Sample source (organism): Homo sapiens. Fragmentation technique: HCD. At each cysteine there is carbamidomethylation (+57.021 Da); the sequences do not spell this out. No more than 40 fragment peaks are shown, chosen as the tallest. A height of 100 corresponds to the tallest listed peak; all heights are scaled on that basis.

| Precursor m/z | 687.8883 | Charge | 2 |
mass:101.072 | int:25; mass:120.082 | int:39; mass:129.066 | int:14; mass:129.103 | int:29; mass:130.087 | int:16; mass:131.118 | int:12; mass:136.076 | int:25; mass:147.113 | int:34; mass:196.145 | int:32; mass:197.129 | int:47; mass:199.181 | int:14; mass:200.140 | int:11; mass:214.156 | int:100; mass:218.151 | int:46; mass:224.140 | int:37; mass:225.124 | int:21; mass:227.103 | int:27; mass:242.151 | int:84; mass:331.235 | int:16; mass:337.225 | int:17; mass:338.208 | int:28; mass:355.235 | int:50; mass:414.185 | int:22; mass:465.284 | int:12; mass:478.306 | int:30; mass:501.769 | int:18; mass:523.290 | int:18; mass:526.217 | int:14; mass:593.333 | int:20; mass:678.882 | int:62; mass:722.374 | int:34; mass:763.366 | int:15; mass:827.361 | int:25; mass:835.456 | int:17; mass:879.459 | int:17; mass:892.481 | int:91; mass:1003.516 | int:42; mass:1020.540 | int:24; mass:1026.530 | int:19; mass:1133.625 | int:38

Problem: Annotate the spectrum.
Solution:
147.11,y_1
218.15,y_2
331.24,y_3
478.31,y_4
593.33,y_5
722.37,y_6
835.46,y_7
892.48,y_8
1020.54,y_9
1133.63,y_10
242.15,b_2
355.24,b_3
129.10,y_1-H2O
130.09,y_1-NH3
200.14,y_2-H2O
1003.52,y_9-NH3
501.77,y_9-H2O 2+
224.14,b_2-H2O
225.12,b_2-NH3
337.23,b_3-H2O
338.21,b_3-NH3
465.28,b_4-H2O
523.29,b_5-NH3
879.46,b_8-H2O
1026.53,b_9-H2O
101.07,a_1
214.16,a_2
678.88,prec-H2O 2+
120.08,Imm-F

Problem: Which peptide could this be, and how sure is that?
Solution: QLLQGLEDFIAK, probability 0.99

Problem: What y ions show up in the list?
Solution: y1, y2, y3, y4, y5, y6, y7, y8, y9 and y10.

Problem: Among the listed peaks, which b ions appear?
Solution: b2 and b3.

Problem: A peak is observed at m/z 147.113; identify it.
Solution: You are looking at y_1 at m/z 147.113, which corresponds to the last residue (K), charge 1+.